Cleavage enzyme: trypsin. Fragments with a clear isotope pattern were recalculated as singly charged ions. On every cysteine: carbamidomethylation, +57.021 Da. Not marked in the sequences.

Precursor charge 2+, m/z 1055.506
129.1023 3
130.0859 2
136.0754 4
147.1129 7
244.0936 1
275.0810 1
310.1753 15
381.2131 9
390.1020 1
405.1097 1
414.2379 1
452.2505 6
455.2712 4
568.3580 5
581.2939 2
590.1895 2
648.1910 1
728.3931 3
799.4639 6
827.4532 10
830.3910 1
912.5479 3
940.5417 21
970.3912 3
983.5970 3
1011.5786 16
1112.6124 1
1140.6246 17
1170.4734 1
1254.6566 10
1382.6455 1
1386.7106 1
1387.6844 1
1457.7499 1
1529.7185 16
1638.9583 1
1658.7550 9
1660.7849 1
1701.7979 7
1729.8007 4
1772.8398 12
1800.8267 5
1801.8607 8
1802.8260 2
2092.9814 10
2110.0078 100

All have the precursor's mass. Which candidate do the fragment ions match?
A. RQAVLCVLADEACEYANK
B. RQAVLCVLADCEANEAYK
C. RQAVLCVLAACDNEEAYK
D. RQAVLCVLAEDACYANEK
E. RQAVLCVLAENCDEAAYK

E (RQAVLCVLAENCDEAAYK). Ion matches (b and y): 9 for A, 13 for B, 13 for C, 11 for D and 20 for E.

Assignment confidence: 0.99
Annotated peaks: 147.1129: y1, 310.1753: y2, 381.2131: y3, 452.2505: y4, 581.2939: y5, 970.3912: y8, 1170.4734: y10, 1382.6455: y12, 455.2712: b4, 568.3580: b5, 728.3931: b6, 827.4532: b7, 940.5417: b8, 1011.5786: b9, 1140.6246: b10, 1254.6566: b11, 1529.7185: b13, 1658.7550: b14, 1729.8007: b15, 1800.8267: b16, 129.1023: y1-H2O, 130.0859: y1-NH3, 799.4639: a7, 912.5479: a8, 1701.7979: a15, 1772.8398: a16, 2110.0078: precursor, 244.0936: EN internal, 275.0810: NC internal, 405.1097: CDE internal, 136.0754: imm(Y)